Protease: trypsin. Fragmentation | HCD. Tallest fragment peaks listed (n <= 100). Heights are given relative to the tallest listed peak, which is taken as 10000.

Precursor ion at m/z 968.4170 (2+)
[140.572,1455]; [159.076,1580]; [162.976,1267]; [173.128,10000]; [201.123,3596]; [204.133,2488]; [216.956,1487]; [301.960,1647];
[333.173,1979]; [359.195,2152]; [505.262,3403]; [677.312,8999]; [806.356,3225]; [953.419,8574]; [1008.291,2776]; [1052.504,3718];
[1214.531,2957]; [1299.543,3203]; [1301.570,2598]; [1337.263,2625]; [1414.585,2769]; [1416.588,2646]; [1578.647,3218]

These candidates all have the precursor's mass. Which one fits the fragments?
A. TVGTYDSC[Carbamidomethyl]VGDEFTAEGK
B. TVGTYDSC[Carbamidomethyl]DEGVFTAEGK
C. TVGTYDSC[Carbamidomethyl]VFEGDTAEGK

C, peptide TVGTYDSC[Carbamidomethyl]VFEGDTAEGK. Matched b and y ion counts: 9 for A, 8 for B and 11 for C.

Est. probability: 99%
Annotation: {"y2": 204.133, "y3": 333.173, "y5": 505.262, "y7": 677.312, "y8": 806.356, "y9": 953.419, "y10": 1052.504, "y12": 1299.543, "y13": 1414.585, "b2": 201.123, "b4": 359.195, "a2": 173.128, "int(GT)": 159.076}